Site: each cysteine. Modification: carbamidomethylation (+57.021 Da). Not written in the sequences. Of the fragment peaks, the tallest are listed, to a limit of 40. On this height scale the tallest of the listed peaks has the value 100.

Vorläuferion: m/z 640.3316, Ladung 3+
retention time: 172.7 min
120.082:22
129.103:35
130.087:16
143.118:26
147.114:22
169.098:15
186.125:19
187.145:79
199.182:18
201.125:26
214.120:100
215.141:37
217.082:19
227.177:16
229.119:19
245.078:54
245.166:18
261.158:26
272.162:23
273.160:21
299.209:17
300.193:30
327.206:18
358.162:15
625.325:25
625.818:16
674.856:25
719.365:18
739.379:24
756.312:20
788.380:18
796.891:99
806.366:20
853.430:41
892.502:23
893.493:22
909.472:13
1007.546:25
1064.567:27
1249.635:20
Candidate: [Carbamyl]-GLIDEVNQDFTNRINK
Estimated confidence: almost certain
Other candidates: -
Molecular formula: C81H131N25O29
Calculated mass: 1917.9545 Da
Precursor error: +9.6 ppm
Matched intensity: 63%
Bonds covered: 8 of 15
From protein: Fibrinogen alpha chain (FGA, P02671)
Position in protein: 72-87
Measured neutral mass: 1917.973 Da
Order not shown by the fragments: G1-L2, N7-D9, F10-I14
Assignments: [(120.082, "immonium F"), (129.103, "y1-H2O"), (130.087, "y1-NH3"), (147.114, "y1"), (186.125, "a2"), (199.182, "internal LI-CO"), (201.125, "internal ID-CO"), (214.120, "b2"), (217.082, "internal DE-CO"), (227.177, "internal LI"), (229.119, "internal ID"), (245.078, "internal DE"), (261.158, "y2"), (299.209, "a3"), (327.206, "b3"), (358.162, "internal IDE"), (625.325, "y10^2+"), (674.856, "y11^2+"), (739.379, "y12^2+"), (788.380, "y13-NH3^2+"), (796.891, "y13^2+"), (853.430, "y14^2+"), (892.502, "y7"), (1249.635, "y10")]

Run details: Material from Homo sapiens was analysed. Experimental condition: method: Q Exactive, LC-MS/MS. Protease: trypsin. Fragmentation by HCD.